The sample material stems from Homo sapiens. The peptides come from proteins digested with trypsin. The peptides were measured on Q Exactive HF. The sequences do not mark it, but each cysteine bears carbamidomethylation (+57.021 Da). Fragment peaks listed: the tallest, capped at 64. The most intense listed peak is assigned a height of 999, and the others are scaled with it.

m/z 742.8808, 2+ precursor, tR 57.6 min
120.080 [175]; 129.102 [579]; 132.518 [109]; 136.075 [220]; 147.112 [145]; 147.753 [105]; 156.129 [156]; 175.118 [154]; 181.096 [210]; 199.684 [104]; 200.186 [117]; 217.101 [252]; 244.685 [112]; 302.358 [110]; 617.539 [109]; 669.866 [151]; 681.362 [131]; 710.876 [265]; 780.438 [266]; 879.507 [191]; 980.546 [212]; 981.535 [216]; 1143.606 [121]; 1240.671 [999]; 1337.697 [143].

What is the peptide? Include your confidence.
M(ox)PPYTVVYFPVR (confidence 99%)

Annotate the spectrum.
120.080 -> imm. F, 136.075 -> imm. Y, 175.118 -> y_1, 181.096 -> b_2-CH4SO, 217.101 -> a_2, 681.362 -> y_5, 780.438 -> y_6, 879.507 -> y_7, 980.546 -> y_8, 1143.606 -> y_9, 1240.671 -> y_10

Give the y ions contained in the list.
y1, y5, y6, y7, y8, y9 and y10.

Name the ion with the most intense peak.
The m/z 1240.671 peak is y_10, meaning the last 10 residues (PYTVVYFPVR), charge 1+.

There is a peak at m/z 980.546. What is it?
m/z: 980.546 | Ion: y_8 | Description: the last 8 residues (TVVYFPVR), charge 1+